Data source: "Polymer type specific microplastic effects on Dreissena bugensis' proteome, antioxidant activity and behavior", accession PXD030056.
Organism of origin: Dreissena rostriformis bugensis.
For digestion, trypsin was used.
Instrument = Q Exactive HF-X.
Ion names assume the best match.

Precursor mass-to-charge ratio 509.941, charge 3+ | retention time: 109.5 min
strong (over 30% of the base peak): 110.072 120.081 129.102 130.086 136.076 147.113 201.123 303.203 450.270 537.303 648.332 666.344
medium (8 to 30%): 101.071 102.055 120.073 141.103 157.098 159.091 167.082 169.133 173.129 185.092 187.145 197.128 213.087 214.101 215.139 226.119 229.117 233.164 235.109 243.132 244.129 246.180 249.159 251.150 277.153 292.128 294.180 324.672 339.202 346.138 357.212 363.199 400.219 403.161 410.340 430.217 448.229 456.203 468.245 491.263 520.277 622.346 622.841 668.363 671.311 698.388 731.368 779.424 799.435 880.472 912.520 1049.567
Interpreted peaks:
101.071 immonium Q
102.055 immonium E
120.081 immonium F
129.102 y1-H2O
130.086 y1-NH3
136.076 immonium Y
147.113 y1
157.098 internal-GV
187.145 internal-TL-CO
197.128 internal-TL-H2O
215.139 internal-TL
226.119 b2-H2O
235.109 internal-SF
243.132 internal-LE
244.129 b2
246.180 y2
249.159 internal-LY-CO
277.153 internal-LY
292.128 internal-YQ
303.203 y3
324.672 b5++
339.202 b3-H2O
357.212 b3
450.270 y4
520.277 b4
537.303 y5
648.332 b5
666.344 y6
698.388 y12-NH3++
731.368 b6-H2O
779.424 y7
880.472 y8
Interpretation: DKLYQTLESFGVK
Confidence: 0.99
PTMs: none
Molecular formula: C70H110N16O22
Intensity explained: 67%
Bonds covered: 11 of 12
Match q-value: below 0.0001
Neutral mass: 1526.801 Da